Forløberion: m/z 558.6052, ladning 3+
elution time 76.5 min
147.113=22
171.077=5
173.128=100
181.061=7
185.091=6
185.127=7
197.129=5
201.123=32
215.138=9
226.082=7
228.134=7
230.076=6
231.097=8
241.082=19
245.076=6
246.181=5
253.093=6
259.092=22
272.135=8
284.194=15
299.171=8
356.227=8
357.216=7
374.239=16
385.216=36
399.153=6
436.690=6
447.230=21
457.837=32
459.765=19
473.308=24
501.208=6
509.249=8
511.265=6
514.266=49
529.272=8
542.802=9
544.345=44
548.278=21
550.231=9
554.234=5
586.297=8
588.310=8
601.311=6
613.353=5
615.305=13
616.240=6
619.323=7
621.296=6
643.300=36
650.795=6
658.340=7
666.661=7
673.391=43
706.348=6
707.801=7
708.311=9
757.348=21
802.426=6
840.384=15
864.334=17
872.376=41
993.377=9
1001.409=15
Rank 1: RDIQ(deam)ENDEEAVQVK (confident, 99%)
Molecular formula: C68H112N20O29; Calculated monoisotopic mass: 1672.7904 Da; Error: +2.0 ppm; Organism: Homo sapiens; Order not fixed by the main ion series: R1-D2
Fragment ions: 147.113: y(1), 246.181: y(2), 374.239: y(3), 473.308: y(4), 544.345: y(5), 673.391: y(6), 802.426: y(7), 272.135: b(2), 385.216: b(3), 514.266: b(4), 643.300: b(5), 757.348: b(6), 872.376: b(7), 436.690: b(7)²⁺, 1001.409: b(8), 501.208: b(8)²⁺, 650.795: b(11)²⁺, 356.227: y(3)-H2O, 357.216: y(3)-NH3, 615.305: a(5), 228.134: int. VQ, 230.076: int. ND, 231.097: int. Q(deam)E-CO, 241.082: int. Q(deam)E-H2O, 245.076: int. DE, 259.092: int. Q(deam)E, 299.171: int. AVQ

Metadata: Species sampled: Homo sapiens. Sample details: strain: U2OS; material: whole cell lysate; method: SILAC (light vs heavy arginine), Q Exactive Top10 DDA. Digestion was done with trypsin. Fragmentation was carried out by HCD.